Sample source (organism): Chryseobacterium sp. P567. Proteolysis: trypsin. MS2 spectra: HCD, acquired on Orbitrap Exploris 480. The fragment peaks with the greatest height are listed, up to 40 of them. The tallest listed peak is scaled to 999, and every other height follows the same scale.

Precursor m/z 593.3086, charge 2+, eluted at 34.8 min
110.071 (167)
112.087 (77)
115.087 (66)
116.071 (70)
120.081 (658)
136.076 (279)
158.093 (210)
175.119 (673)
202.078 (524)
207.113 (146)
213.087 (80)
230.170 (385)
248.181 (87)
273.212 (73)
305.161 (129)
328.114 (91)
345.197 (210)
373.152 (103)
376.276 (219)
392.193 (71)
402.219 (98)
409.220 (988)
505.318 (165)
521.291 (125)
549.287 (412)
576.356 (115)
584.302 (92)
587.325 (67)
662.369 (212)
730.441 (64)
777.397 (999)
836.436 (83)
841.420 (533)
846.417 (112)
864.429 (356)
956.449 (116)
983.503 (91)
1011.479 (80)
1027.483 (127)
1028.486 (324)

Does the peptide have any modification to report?
Yes, the peptide has a TMT 6/10/11-plex tag on the N-terminus.

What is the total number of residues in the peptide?
It contains 8 residues.

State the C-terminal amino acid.
R, arginine.

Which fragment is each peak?
y1 at 175.119; y3 at 409.220; y7 at 841.420; b1 at 345.197; b2 at 402.219; b3 at 549.287; b4 at 662.369; b5 at 777.397; b6 at 864.429; y1-NH3 at 158.093; y2-NH3 at 305.161; y3-NH3 at 392.193; b6-H2O at 846.417; a3 at 521.291; a6 at 836.436; p-H2O++ at 584.302; imm(R-NH3) at 112.087; imm(F) at 120.081; intact tag at 230.170

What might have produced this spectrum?
(+229.16)-DGFLDSFR (0.99)

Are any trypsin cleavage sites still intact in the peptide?
None present.

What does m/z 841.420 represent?
m/z 841.420 is y7: the last 7 residues (GFLDSFR), charge 1+.

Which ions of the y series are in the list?
y1, y3 and y7.

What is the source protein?
Aconitate hydratase A (EU348_13135, A0A411DNX2, Chryseobacterium indologenes), residues 404 to 411.